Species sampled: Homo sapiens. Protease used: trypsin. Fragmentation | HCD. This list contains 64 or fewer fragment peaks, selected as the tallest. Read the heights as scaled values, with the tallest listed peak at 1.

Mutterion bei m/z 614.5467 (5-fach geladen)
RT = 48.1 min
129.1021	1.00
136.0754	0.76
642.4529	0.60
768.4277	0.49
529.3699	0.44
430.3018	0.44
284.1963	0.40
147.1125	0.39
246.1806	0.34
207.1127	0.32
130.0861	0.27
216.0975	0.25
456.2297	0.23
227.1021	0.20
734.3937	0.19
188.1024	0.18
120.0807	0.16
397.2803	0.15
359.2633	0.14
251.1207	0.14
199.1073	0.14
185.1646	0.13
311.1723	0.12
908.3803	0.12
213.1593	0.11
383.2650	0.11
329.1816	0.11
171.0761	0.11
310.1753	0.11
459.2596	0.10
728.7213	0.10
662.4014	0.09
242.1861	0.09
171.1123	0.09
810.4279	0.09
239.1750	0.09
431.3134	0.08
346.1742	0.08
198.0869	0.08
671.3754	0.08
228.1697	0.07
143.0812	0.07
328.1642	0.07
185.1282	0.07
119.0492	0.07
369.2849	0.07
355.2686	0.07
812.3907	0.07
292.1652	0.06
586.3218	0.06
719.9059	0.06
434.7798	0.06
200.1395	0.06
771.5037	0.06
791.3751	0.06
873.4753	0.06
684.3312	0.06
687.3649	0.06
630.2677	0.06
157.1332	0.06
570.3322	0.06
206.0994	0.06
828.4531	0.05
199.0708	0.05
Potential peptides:
#1 NTLKELEAKAYKQIDARGGNPELVALVK, probability 99%
PTMs: none; Precursor mass error: -1.9 ppm; Backbone bonds with an ion: 14 of 27; Protein: Geranylgeranyl pyrophosphate synthase (GGPS1, O95749); Measured neutral mass: 3067.697 Da; Stretches of unproven order: N1-T2, K4-E5, L6-E7, A8-I14, A16-N20
Marked peaks:
129.10	y1-H2O+
130.09	y1-NH3+
136.08	immonium Y
147.11	y1+
157.13	internal AL-CO
171.11	internal VA
185.13	internal AL
185.16	internal LV-CO
188.10	a2+
198.09	b2-H2O+
199.07	b2-NH3+
199.11	internal PE-CO
200.14	internal AK
213.16	internal LV
216.10	b2+
227.10	internal PE
228.17	y2-H2O+
242.19	internal LK
246.18	y2+
284.20	internal LVA
292.17	internal YK
311.17	b3-H2O+
329.18	b3+
359.26	y3+
383.27	internal VALV
397.28	internal LVAL
430.30	y4+
434.78	y8++
529.37	y5+
586.32	b5+
642.45	y6+
719.91	y14++
734.39	b20+++
771.50	y7+
810.43	b7-H2O+
828.45	b7+
873.48	b15++